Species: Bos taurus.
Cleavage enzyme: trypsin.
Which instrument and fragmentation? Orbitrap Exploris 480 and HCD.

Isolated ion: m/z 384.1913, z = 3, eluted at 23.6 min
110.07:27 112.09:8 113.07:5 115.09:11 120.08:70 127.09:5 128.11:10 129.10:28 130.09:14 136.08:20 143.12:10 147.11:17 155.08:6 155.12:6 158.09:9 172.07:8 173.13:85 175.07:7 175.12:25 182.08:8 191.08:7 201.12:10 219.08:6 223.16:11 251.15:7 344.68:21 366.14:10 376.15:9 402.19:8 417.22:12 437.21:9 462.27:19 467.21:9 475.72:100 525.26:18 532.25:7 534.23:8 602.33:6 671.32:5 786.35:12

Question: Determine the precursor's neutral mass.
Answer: M = (m/z − 1.00728) × 3 = 1149.552 Da.

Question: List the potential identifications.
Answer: TVFDRDQNR (confident)

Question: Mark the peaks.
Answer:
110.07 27 unassigned
112.09 8 Imm-R-NH3
113.07 5 unassigned
115.09 11 unassigned
120.08 70 Imm-F
127.09 5 unassigned
128.11 10 unassigned
129.10 28 unassigned
130.09 14 unassigned
136.08 20 unassigned
143.12 10 unassigned
147.11 17 unassigned
155.08 6 unassigned
155.12 6 unassigned
158.09 9 y1-NH3
172.07 8 unassigned
173.13 85 a2
175.07 7 unassigned
175.12 25 y1
182.08 8 unassigned
191.08 7 unassigned
201.12 10 b2
219.08 6 unassigned
223.16 11 unassigned
251.15 7 unassigned
344.68 21 y5++
366.14 10 unassigned
376.15 9 unassigned
402.19 8 y6++
417.22 12 y3
437.21 9 unassigned
462.27 19 unassigned
467.21 9 y7-NH3++
475.72 100 y7++
525.26 18 y8++
532.25 7 y4
534.23 8 internal-FDRD
602.33 6 unassigned
671.32 5 y5-NH3
786.35 12 y6-NH3